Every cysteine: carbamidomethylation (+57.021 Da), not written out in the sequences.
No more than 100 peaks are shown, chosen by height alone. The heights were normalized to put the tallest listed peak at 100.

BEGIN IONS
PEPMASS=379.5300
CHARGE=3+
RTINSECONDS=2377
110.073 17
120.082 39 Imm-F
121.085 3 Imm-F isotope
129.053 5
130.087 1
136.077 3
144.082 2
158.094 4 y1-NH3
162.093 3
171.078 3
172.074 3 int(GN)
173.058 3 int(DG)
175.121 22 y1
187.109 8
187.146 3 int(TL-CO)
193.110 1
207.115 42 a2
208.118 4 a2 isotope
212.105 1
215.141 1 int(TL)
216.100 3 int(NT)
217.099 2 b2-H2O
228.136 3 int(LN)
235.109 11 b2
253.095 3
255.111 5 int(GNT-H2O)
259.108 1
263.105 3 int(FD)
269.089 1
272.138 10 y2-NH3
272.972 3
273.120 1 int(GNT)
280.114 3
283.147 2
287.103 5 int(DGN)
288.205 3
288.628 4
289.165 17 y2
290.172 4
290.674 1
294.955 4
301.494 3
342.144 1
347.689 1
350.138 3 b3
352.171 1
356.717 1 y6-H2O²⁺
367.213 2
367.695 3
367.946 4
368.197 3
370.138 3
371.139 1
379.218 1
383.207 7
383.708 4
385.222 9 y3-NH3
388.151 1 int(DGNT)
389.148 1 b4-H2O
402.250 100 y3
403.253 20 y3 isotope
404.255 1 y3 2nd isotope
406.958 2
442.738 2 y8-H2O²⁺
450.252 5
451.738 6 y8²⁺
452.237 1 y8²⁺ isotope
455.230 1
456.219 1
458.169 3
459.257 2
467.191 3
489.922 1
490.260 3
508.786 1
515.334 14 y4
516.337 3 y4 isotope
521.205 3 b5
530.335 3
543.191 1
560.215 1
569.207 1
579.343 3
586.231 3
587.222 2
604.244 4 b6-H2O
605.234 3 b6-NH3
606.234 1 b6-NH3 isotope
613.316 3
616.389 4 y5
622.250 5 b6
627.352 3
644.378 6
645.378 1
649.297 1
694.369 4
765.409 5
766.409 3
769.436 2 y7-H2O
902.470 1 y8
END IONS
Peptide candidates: {"SFDGNTLLNR": "99%"}
PTMs: none
Elemental formula: C48H77N15O17
Theoretical neutral mass: 1135.5622 Da
Mass error: +5.3 ppm
Protein: Tyrosine-protein phosphatase non-receptor type 12 (PTPN12, Q05209)
Residues: 449-458
Residues the ladder does not order: S1-F2, G4-N5

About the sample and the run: The sample was prepared from Homo sapiens. Digest: trypsin. These are HCD spectra.